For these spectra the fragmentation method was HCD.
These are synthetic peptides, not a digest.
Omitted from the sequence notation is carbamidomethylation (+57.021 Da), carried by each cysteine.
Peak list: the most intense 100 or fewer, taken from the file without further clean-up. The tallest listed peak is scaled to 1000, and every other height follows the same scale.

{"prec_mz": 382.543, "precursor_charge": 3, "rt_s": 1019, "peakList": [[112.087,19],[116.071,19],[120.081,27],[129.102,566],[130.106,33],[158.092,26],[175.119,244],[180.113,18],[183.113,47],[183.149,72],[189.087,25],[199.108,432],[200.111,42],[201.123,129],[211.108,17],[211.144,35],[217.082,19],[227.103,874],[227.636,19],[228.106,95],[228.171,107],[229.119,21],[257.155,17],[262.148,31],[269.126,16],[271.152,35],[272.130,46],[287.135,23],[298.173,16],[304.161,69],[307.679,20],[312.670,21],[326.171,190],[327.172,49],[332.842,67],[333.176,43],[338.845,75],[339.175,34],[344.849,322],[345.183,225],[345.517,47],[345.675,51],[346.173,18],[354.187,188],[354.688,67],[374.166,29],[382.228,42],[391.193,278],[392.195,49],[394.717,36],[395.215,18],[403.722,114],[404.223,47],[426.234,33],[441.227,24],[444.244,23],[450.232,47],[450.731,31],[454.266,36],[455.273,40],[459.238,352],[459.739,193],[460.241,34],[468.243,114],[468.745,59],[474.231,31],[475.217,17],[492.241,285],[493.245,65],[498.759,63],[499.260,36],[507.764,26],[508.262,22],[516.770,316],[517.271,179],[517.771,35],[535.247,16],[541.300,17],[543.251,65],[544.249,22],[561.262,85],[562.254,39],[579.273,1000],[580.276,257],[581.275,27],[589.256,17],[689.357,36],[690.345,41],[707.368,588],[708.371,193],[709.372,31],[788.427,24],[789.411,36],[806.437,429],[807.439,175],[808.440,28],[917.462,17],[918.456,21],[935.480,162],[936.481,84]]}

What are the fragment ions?
579.273 y5, 227.103 int PE, 707.368 y6, 199.108 int PE-CO, 806.437 y7, 459.238 y8-H2O²⁺, 344.849 y9³⁺, 516.770 y9²⁺, 492.241 y4, 391.193 y3, 580.276 y5 M+1, 175.119 y1, 345.183 y9³⁺ M+1, 459.739 y8-H2O²⁺ M+1, 708.371 y6 M+1, 326.171 int PEV, 354.187 y6²⁺, 517.271 y9²⁺ M+1, 807.439 y7 M+1, 935.480 y8, 201.123 int EV-CO, 468.243 y8²⁺, 403.722 y7²⁺, 228.171 int VK, 228.106 int PE M+1, 561.262 y5-H2O, 936.481 y8 M+1, 183.149 a2, 304.161 y2, 354.688 y6²⁺ M+1, 493.245 y4 M+1, 468.745 y8²⁺ M+1, 345.675 y6-NH3²⁺, 327.172 int PEV M+1, 392.195 y3 M+1, 345.517 y9³⁺ M+2, 404.223 y7²⁺ M+1, 200.111 int PE-CO M+1, 690.345 y6-NH3, 454.266 int PEVK, 689.357 y6-H2O, 789.411 y7-NH3, 394.717 y7-H2O²⁺, 517.771 y9²⁺ M+2, 211.144 b2, 460.241 y8-H2O²⁺ M+2, 709.372 y6 M+2, 474.231 y4-H2O, 374.166 y3-NH3, 808.440 y7 M+2, 581.275 y5 M+2, 507.764 y9-H2O²⁺, 158.092 y1-NH3, 189.087 int ST, 788.427 y7-H2O, 444.244 int EVKS, 287.135 y2-NH3, 508.262 y9-H2O²⁺ M+1, 918.456 y8-NH3, 229.119 int EV, 112.087 immonium R-NH3, 217.082 int SE, 395.215 y7-H2O²⁺ M+1, 541.300 int PEVKS, 917.462 y8-H2O, 211.108 int EV-H2O, 475.217 y4-NH3

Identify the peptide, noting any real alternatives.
{"LPEVKSTSER": 0.99}